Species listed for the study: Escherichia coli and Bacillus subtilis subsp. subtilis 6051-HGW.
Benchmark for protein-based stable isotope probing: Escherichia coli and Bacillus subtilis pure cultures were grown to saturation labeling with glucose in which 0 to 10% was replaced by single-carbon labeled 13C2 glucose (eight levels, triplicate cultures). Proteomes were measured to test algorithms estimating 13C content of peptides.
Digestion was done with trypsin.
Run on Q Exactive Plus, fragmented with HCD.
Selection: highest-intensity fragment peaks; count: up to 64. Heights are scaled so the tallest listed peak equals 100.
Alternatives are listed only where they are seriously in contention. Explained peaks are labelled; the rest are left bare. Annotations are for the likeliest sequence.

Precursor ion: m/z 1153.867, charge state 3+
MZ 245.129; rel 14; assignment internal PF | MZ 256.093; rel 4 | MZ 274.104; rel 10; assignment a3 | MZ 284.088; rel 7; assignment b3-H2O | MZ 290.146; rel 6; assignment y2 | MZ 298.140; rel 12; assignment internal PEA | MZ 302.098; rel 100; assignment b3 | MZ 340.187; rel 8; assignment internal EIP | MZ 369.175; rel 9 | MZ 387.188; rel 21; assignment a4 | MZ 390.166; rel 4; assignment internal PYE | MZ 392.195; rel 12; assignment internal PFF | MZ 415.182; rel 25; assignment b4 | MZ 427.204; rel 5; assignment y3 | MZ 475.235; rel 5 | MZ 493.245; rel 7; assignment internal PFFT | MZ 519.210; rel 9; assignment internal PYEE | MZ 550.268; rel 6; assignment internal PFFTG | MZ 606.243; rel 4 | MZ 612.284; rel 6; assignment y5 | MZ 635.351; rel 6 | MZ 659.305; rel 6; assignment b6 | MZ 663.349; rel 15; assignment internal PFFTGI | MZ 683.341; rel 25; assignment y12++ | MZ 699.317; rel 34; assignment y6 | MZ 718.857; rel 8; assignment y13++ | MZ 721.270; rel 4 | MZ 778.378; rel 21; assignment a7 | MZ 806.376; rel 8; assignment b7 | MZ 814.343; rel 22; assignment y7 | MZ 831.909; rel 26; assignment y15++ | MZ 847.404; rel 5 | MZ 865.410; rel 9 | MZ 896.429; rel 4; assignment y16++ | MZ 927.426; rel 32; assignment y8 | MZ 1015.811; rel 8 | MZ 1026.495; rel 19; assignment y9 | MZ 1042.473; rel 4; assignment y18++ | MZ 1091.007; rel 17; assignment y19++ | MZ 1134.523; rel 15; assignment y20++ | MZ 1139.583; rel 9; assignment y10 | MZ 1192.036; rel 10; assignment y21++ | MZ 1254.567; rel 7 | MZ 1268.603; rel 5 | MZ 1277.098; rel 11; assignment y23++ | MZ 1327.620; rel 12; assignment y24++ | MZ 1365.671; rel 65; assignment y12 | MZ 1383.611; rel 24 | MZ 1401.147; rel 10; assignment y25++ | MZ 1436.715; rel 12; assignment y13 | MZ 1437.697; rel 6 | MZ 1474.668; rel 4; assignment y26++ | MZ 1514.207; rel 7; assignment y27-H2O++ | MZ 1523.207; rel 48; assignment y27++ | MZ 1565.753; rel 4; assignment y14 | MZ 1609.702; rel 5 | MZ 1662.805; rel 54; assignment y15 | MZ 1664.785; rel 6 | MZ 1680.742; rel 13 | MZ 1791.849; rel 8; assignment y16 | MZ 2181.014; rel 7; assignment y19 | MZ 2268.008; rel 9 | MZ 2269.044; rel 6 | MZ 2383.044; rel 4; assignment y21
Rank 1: N[+0.9840]GEIPFFTGIDSPYEEPEAPELVLDSGQHDR, probability 95%
PTMs: deamidation on N1; Formula: C153H223N37O55; Theoretical neutral mass: 3458.5790 Da; Matched intensity: 85%; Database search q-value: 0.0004; Protein match: Probable adenylyl-sulfate kinase (cysC, O34577); Residues: 151-181; Species: Bacillus subtilis; Neutral mass: 3458.579 Da; Order taken from the database: N1-E3, G9-I10, Y14-E15, P20-E21, G27-Q28, D30-R31